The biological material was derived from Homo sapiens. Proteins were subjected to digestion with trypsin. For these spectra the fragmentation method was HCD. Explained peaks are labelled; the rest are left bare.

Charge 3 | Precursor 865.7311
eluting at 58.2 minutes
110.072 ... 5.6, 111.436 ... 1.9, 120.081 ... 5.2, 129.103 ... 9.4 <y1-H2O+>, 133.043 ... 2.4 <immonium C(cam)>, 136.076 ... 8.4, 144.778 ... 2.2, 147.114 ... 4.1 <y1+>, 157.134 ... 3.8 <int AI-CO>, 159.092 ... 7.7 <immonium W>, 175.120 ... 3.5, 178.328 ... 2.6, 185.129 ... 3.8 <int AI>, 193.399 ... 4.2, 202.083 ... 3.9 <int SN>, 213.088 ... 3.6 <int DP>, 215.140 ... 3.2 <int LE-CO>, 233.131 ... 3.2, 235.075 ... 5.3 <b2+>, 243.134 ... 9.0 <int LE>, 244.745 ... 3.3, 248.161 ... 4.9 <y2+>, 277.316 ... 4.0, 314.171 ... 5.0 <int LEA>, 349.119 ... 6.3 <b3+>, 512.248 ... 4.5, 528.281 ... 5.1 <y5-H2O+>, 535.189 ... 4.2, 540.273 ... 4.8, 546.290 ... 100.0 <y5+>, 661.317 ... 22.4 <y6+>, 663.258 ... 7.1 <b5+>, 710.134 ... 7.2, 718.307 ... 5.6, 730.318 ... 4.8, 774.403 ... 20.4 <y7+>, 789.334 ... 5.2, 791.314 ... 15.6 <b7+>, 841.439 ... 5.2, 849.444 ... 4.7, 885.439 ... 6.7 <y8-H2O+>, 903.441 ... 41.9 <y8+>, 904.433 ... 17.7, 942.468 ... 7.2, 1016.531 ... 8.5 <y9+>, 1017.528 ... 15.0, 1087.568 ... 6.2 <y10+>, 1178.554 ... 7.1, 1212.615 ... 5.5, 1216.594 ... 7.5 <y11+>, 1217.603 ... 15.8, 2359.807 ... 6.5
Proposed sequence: M[+15.9949]SNWQGAIDSC[+57.0215]LEALELDPSNTK (prob. 99%)
Modifications: oxidation on M1 and carbamidomethylation on C11; Protein match: Peptidyl-prolyl cis-trans isomerase D (PPID, Q08752); Position in protein: 286-308; Measured neutral mass: 2594.171 Da